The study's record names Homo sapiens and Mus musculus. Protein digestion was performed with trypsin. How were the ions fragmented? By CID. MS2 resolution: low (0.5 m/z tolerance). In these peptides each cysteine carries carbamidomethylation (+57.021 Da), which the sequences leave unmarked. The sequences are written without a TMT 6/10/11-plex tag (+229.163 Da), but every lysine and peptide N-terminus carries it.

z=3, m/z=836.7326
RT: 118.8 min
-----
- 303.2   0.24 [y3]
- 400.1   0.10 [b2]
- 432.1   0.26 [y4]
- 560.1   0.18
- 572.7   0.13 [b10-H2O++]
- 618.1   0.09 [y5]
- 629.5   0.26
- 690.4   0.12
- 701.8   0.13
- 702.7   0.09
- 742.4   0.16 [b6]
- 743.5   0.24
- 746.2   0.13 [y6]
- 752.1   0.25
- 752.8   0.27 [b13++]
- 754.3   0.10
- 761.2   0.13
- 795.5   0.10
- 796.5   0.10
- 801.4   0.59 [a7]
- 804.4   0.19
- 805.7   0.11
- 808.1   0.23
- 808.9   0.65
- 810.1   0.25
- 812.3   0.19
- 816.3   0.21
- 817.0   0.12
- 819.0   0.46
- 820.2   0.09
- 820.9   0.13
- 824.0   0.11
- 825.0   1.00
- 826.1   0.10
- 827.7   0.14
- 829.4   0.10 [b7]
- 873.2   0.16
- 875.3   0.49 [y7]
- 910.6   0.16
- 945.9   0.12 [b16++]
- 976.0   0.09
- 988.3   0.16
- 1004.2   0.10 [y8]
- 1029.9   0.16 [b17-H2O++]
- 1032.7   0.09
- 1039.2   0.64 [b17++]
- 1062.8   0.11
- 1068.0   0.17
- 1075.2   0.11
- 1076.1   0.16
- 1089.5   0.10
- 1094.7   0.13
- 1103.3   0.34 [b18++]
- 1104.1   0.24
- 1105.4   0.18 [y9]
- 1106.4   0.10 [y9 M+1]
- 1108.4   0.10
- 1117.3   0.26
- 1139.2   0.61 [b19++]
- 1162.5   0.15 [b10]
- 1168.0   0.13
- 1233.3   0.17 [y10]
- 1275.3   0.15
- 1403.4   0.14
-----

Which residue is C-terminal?
Arginine (R).

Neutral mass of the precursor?
2507.176 Da, where the mass equals 3 times (m/z − 1.00728).

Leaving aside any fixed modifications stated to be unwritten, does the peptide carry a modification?
No, nothing to report.

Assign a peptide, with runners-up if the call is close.
#1 GLPSSASDMSLQTEEQWEAGR, almost certain

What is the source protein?
Protein bassoon (Bsn, O88737, Mus musculus), residues 2538 to 2558.

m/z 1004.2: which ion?
mz=1004.2; ion=y8; description=the last 8 residues (EEQWEAGR), charge 1+